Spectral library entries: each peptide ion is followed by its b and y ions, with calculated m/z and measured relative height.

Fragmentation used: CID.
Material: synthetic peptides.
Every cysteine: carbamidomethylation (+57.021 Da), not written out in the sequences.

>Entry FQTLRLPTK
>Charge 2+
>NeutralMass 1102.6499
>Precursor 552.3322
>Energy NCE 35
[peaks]
- 248.160  3 y_2
- 276.134  25 b_2
- 307.703  1 y_5++
- 323.687  1 b_5++
- 345.213  19 y_3
- 364.245  7 y_6++
- 377.182  6 b_3
- 380.229  1 b_6++
- 414.769  8 y_7++
- 428.756  2 b_7++
- 458.297  11 y_4
- 478.798  18 y_8++
- 479.279  18 b_8++
- 490.266  1 b_4
- 614.398  11 y_5
- 646.367  17 b_5
- 727.482  21 y_6
- 759.451  37 b_6
- 828.530  100 y_7
- 856.504  2 b_7
- 956.589  2 y_8
- 957.552  21 b_8
$$$$

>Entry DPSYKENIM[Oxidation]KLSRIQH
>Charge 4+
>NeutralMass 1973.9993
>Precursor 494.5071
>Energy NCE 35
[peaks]
- 142.571  1 y_2++
- 156.077  23 y_1
- 185.112  15 y_4+++
- 199.113  2 y_3++
- 213.087  14 b_2
- 214.122  2 y_5+++
- 277.164  1 y_4++
- 284.135  2 y_2
- 294.515  2 y_7+++
- 296.142  1 b_5++
- 300.119  7 b_3
- 320.680  2 y_5++
- 343.527  4 y_8+++
- 360.664  3 b_6++
- 381.222  5 y_9+++
- 397.219  3 y_3
- 408.197  7 b_10+++
- 417.685  6 b_7++
- 445.892  25 b_11+++
- 462.250  100 y_11+++
- 474.227  71 b_8++
- 504.949  29 y_12+++
- 514.787  29 y_8++
- 526.936  4 b_13+++
- 547.745  12 b_9++
- 553.320  17 y_4
- 564.631  4 b_14+++
- 591.277  25 b_5
- 607.317  37 b_15+++
- 611.792  6 b_10++
- 620.665  44 y_15+++
- 628.351  11 y_10++
- 640.353  11 y_5
- 668.334  3 b_11++
- 692.872  25 y_11++
- 711.850  1 b_12++
- 720.320  7 b_6
- 753.437  8 y_6
- 756.919  14 y_12++
- 834.363  8 b_7
- 838.451  1 y_13++
- 846.443  1 b_14++
- 881.532  2 y_7
- 910.472  1 b_15++
- 930.493  1 y_15++
- 947.447  1 b_8
- 1028.567  1 y_8
- 1094.482  1 b_9
- 1141.651  1 y_9
- 1222.577  1 b_10
- 1255.694  1 y_10
$$$$

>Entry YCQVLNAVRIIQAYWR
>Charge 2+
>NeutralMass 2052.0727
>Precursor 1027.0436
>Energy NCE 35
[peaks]
- 324.101  20 b_2
- 361.198  23 y_2
- 452.160  38 b_3
- 524.262  22 y_3
- 551.228  17 b_4
- 552.785  22 b_9++
- 553.317  22 y_8++
- 595.299  91 y_4
- 602.851  6 y_9++
- 609.327  2 b_10++
- 638.370  19 y_10++
- 664.312  10 b_5
- 695.391  13 y_11++
- 723.357  59 y_5
- 765.417  10 b_13++
- 778.355  27 b_6
- 801.467  34 y_13++
- 836.441  84 y_6
- 849.392  27 b_7
- 865.497  56 y_14++
- 939.988  15 b_15++
- 945.512  18 y_15++
- 948.461  17 b_8
- 949.525  100 y_7
- 1104.562  60 b_9
- 1105.626  20 y_8
- 1204.695  7 y_9
- 1217.646  28 b_10
- 1275.732  9 y_10
- 1330.730  83 b_11
- 1389.775  9 y_11
- 1458.789  88 b_12
- 1502.859  9 y_12
- 1529.826  69 b_13
- 1601.927  1 y_13
- 1692.889  89 b_14
- 1729.986  2 y_14
- 1878.968  94 b_15
- 1890.017  1 y_15
$$$$

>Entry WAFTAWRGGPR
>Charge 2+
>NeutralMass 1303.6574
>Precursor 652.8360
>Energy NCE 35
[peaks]
- 258.124  46 b_2
- 272.172  9 y_2
- 329.193  12 y_3
- 364.701  2 y_6++
- 386.215  68 y_4
- 400.220  12 y_7++
- 405.192  19 b_3
- 450.744  23 y_8++
- 460.232  4 b_7++
- 506.240  11 b_4
- 517.254  4 b_9++
- 524.278  55 y_9++
- 542.316  10 y_5
- 559.796  30 y_10++
- 565.780  3 b_10++
- 577.277  13 b_5
- 728.395  15 y_6
- 763.356  7 b_6
- 799.432  13 y_7
- 900.480  18 y_8
- 919.457  42 b_7
- 976.479  13 b_8
- 1033.500  25 b_9
- 1047.548  100 y_9
- 1118.585  3 y_10
- 1130.553  24 b_10
$$$$

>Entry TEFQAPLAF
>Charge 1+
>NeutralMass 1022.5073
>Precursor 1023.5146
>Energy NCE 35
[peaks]
- 350.207  1 y_3
- 378.166  1 b_3
- 447.260  45 y_4
- 506.225  1 b_4
- 518.297  12 y_5
- 577.262  22 b_5
- 646.356  5 y_6
- 674.314  1 b_6
- 787.398  18 b_7
- 793.424  9 y_7
- 858.436  100 b_8
- 922.467  1 y_8
$$$$

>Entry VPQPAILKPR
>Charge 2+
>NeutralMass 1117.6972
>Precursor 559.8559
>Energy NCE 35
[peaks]
- 175.119  2 y_1
- 197.128  3 b_2
- 272.172  5 y_2
- 313.721  2 y_5++
- 325.187  9 b_3
- 349.240  1 y_6++
- 397.766  16 y_7++
- 400.267  9 y_3
- 422.240  1 b_4
- 424.274  1 b_8++
- 461.795  11 y_8++
- 493.277  3 b_5
- 510.322  100 y_9++
- 513.351  11 y_4
- 606.361  5 b_6
- 626.435  5 y_5
- 697.472  4 y_6
- 719.445  4 b_7
- 794.525  97 y_7
- 847.540  4 b_8
- 922.583  17 y_8
- 944.593  1 b_9
- 1019.636  1 y_9
$$$$

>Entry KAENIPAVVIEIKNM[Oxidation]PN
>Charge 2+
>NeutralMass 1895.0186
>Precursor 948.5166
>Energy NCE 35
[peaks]
- 329.182  4 b_3
- 377.149  3 y_3
- 412.237  1 b_8++
- 443.225  2 b_4
- 461.771  1 b_9++
- 491.192  4 y_4
- 518.313  1 b_10++
- 537.287  1 y_9++
- 556.309  55 b_5
- 582.835  1 b_11++
- 619.287  21 y_5
- 622.339  1 y_11++
- 639.377  1 b_12++
- 653.362  3 b_6
- 670.866  2 y_12++
- 703.424  2 b_13++
- 724.399  10 b_7
- 727.408  3 y_13++
- 732.371  21 y_6
- 760.446  7 b_14++
- 784.429  3 y_14++
- 823.467  42 b_8
- 833.963  44 b_15++
- 848.951  2 y_15++
- 861.413  23 y_7
- 882.490  4 b_16++
- 884.469  9 y_16++
- 922.536  42 b_9
- 974.498  25 y_8
- 1035.620  29 b_10
- 1073.566  32 y_9
- 1164.662  24 b_11
- 1172.634  7 y_10
- 1243.672  4 y_11
- 1277.746  53 b_12
- 1340.724  100 y_12
- 1405.841  15 b_13
- 1453.808  4 y_13
- 1519.884  4 b_14
- 1567.851  3 y_14
- 1666.920  3 b_15
- 1696.894  1 y_15
- 1763.972  1 b_16
- 1767.931  1 y_16
$$$$

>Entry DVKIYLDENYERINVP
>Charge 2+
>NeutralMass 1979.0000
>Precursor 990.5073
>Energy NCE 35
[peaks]
- 329.182  1 y_3
- 343.198  1 b_3
- 442.266  1 y_4
- 456.282  1 b_4
- 502.762  1 y_8++
- 567.283  1 y_9++
- 598.367  2 y_5
- 619.345  1 b_5
- 627.306  1 b_10++
- 681.338  1 y_11++
- 727.410  1 y_6
- 732.429  1 b_6
- 769.878  2 b_12++
- 819.412  1 y_13++
- 826.420  12 b_13++
- 847.456  3 b_7
- 883.441  19 b_14++
- 883.460  19 y_14++
- 890.473  1 y_7
- 932.976  100 b_15++
- 932.994  100 y_15++
- 976.499  1 b_8
- 1004.516  1 y_8
- 1090.542  1 b_9
- 1133.559  3 y_9
- 1248.585  2 y_10
- 1253.605  1 b_10
- 1361.670  1 y_11
- 1382.647  1 b_11
- 1524.733  2 y_12
- 1538.749  1 b_12
- 1637.817  1 y_13
- 1651.833  2 b_13
- 1864.944  1 b_15
$$$$

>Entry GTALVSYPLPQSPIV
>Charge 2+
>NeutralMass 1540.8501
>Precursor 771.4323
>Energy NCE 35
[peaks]
- 230.114  1 b_3
- 231.170  1 y_2
- 328.223  11 y_3
- 343.198  8 b_4
- 415.255  10 y_4
- 442.266  37 b_5
- 529.298  18 b_6
- 543.314  1 y_5
- 640.366  76 y_6
- 692.361  42 b_7
- 753.451  25 y_7
- 789.414  1 b_8
- 850.503  90 y_8
- 902.498  48 b_9
- 999.551  1 b_10
- 1013.567  43 y_9
- 1100.599  100 y_10
- 1127.609  14 b_11
- 1199.667  22 y_11
- 1214.642  9 b_12
- 1311.694  1 b_13
- 1312.751  2 y_12
- 1383.788  1 y_13
- 1424.778  1 b_14
$$$$

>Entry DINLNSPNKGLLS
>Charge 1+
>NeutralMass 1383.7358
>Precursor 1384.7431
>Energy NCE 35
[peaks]
- 456.245  4 b_4
- 517.334  12 y_5
- 570.288  2 b_5
- 631.377  4 y_6
- 657.320  13 b_6
- 728.430  97 y_7
- 754.373  2 b_7
- 815.462  42 y_8
- 868.416  6 b_8
- 929.505  33 y_9
- 996.511  9 b_9
- 1042.589  22 y_10
- 1053.532  39 b_10
- 1156.632  39 y_11
- 1166.616  95 b_11
- 1269.716  83 y_12
- 1279.700  100 b_12
$$$$

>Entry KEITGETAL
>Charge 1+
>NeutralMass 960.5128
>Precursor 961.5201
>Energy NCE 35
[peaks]
- 304.187  1 y_3
- 371.229  8 b_3
- 433.229  1 y_4
- 472.277  10 b_4
- 490.251  1 y_5
- 529.298  6 b_5
- 591.298  9 y_6
- 658.341  45 b_6
- 704.383  7 y_7
- 759.388  41 b_7
- 830.425  100 b_8
- 833.425  3 y_8
$$$$